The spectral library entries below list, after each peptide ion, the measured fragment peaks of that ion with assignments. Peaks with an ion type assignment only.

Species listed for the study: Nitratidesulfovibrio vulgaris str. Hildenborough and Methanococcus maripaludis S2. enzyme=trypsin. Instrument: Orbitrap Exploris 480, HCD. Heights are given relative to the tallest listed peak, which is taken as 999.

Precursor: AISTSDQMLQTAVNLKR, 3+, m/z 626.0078
mass 101.072, intensity 69, ion Imm-Q
mass 104.053, intensity 81, ion Imm-M
mass 157.134, intensity 999, ion a2
mass 161.093, intensity 52, ion internal-ST-CO
mass 175.120, intensity 165, ion y1
mass 185.129, intensity 296, ion b2
mass 189.087, intensity 66, ion internal-ST
mass 201.124, intensity 95, ion internal-IS
mass 272.161, intensity 51, ion b3
mass 303.216, intensity 51, ion y2
mass 331.126, intensity 69, ion internal-SDQ
mass 530.344, intensity 140, ion y4
mass 629.414, intensity 136, ion y5
mass 642.862, intensity 80, ion y11-NH3²⁺
mass 651.376, intensity 70, ion y11²⁺
mass 700.455, intensity 158, ion y6
mass 708.885, intensity 74, ion y12²⁺
mass 752.406, intensity 181, ion y13²⁺
mass 801.499, intensity 392, ion y7
mass 802.926, intensity 97, ion y14²⁺
mass 837.444, intensity 71, ion y15-H2O²⁺
mass 837.939, intensity 90, ion y15-NH3²⁺
mass 846.446, intensity 544, ion y15²⁺
mass 929.558, intensity 440, ion y8
mass 1042.643, intensity 307, ion y9
mass 1173.681, intensity 174, ion y10
Est. probability: 99%

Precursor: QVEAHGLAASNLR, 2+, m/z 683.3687
mass 110.072, intensity 105, ion Imm-H
mass 175.120, intensity 44, ion y1
mass 200.140, intensity 114, ion a2
mass 210.125, intensity 39, ion b2-H2O
mass 211.109, intensity 31, ion b2-NH3
mass 228.135, intensity 58, ion b2
mass 339.167, intensity 51, ion b3-H2O
mass 340.151, intensity 47, ion b3-NH3
mass 357.177, intensity 56, ion b3
mass 410.206, intensity 63, ion b4-H2O
mass 428.216, intensity 29, ion b4
mass 469.764, intensity 212, ion y9²⁺
mass 489.280, intensity 45, ion y4
mass 505.283, intensity 73, ion y10²⁺
mass 537.279, intensity 34, ion a5
mass 547.265, intensity 29, ion b5-H2O
mass 548.249, intensity 75, ion b5-NH3
mass 560.318, intensity 83, ion y5
mass 560.798, intensity 43, ion y11-H2O²⁺
mass 565.276, intensity 49, ion b5
mass 569.805, intensity 100, ion y11²⁺
mass 605.269, intensity 52, ion b6-NH3
mass 619.340, intensity 52, ion y12²⁺
mass 631.355, intensity 185, ion y6
mass 674.363, intensity 655, ion precursor-H2O²⁺
mass 674.857, intensity 999, ion precursor-NH3²⁺
mass 718.357, intensity 43, ion b7-NH3
mass 744.439, intensity 116, ion y7
mass 789.394, intensity 30, ion b8-NH3
mass 801.461, intensity 605, ion y8
mass 938.521, intensity 282, ion y9
mass 1009.560, intensity 157, ion y10
mass 1138.601, intensity 201, ion y11
Est. probability: 99%

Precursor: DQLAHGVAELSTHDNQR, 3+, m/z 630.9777
mass 110.072, intensity 543, ion Imm-H
mass 175.120, intensity 239, ion y1
mass 244.094, intensity 999, ion b2
mass 335.158, intensity 409, ion y5²⁺
mass 357.176, intensity 443, ion b3
mass 385.683, intensity 270, ion y6²⁺
mass 417.223, intensity 327, ion y3
mass 429.199, intensity 245, ion y7²⁺
mass 485.739, intensity 252, ion y8²⁺
mass 512.252, intensity 172, ion y14³⁺
mass 532.248, intensity 486, ion y4
mass 549.949, intensity 266, ion y15³⁺
mass 565.277, intensity 234, ion b5
mass 585.783, intensity 218, ion y10²⁺
mass 622.296, intensity 325, ion b6
mass 624.976, intensity 205, ion precursor-H2O³⁺
mass 625.305, intensity 282, ion precursor-NH3³⁺
mass 663.826, intensity 721, ion y12²⁺
mass 669.309, intensity 448, ion y5
mass 732.357, intensity 989, ion y13²⁺
mass 767.875, intensity 477, ion y14²⁺
mass 770.354, intensity 332, ion y6
mass 824.416, intensity 231, ion y15²⁺
mass 857.387, intensity 580, ion y7
mass 921.446, intensity 491, ion b9
mass 970.473, intensity 194, ion y8
mass 1170.549, intensity 243, ion y10
Est. probability: 99%

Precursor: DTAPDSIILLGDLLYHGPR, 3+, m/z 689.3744
mass 110.072, intensity 960, ion Imm-H
mass 136.076, intensity 250, ion Imm-Y
mass 143.118, intensity 919, ion internal-LG-CO
mass 171.113, intensity 210, ion internal-LG
mass 175.120, intensity 234, ion y1
mass 189.088, intensity 243, ion a2
mass 199.072, intensity 899, ion b2-H2O
mass 217.083, intensity 265, ion b2
mass 270.110, intensity 516, ion b3-H2O
mass 300.119, intensity 273, ion internal-PDS
mass 413.205, intensity 308, ion internal-PDSI
mass 466.250, intensity 339, ion y4
mass 570.814, intensity 330, ion y10²⁺
mass 627.361, intensity 477, ion y11²⁺
mass 629.321, intensity 339, ion y5
mass 639.376, intensity 387, ion internal-PDSIIL
mass 683.899, intensity 276, ion y12²⁺
mass 855.480, intensity 259, ion y7
mass 889.999, intensity 402, ion y16²⁺
mass 890.497, intensity 498, ion y16²⁺ iso1
mass 970.527, intensity 225, ion y8
mass 1027.534, intensity 999, ion y9
mass 1140.623, intensity 541, ion y10
mass 1253.706, intensity 340, ion y11
mass 1366.788, intensity 305, ion y12
Est. probability: 99%